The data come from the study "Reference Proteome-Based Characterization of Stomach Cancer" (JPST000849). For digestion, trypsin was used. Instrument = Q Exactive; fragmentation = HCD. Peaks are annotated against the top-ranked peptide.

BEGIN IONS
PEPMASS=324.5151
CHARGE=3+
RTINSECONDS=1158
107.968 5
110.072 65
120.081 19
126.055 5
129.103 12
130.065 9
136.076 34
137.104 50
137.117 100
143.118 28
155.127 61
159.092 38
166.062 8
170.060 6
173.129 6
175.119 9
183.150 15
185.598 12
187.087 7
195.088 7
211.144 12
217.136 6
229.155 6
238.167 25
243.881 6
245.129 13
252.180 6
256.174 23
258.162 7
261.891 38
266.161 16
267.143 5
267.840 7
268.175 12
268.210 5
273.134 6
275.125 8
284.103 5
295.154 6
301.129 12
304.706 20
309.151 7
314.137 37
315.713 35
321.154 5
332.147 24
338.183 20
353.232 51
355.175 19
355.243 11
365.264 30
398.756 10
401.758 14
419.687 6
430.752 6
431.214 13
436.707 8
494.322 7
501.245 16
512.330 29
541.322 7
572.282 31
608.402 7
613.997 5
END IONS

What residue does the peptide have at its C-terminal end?
Residue: lysine (K).

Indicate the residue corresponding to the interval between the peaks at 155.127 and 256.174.
Delta = 101.047; match: threonine (T) (residue mass 101.048).

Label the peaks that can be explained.
155.127 is y1, 256.174 is y2, 355.243 is y3, 541.322 is y4, 195.088 is b2, 332.147 is b3, 431.214 is b4, 309.151 is b5^2+, 137.117 is y1-H2O, 238.167 is y2-H2O, 314.137 is b3-H2O, 110.072 is imm. H, 159.092 is imm. W

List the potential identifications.
GHHVWVTK[Label:13C(6)15N(2)] (high)

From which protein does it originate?
Large ribosomal subunit protein mL46 (MRPL46, Q9H2W6), residues 250 to 257.

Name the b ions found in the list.
b2, b3, b4 and b5.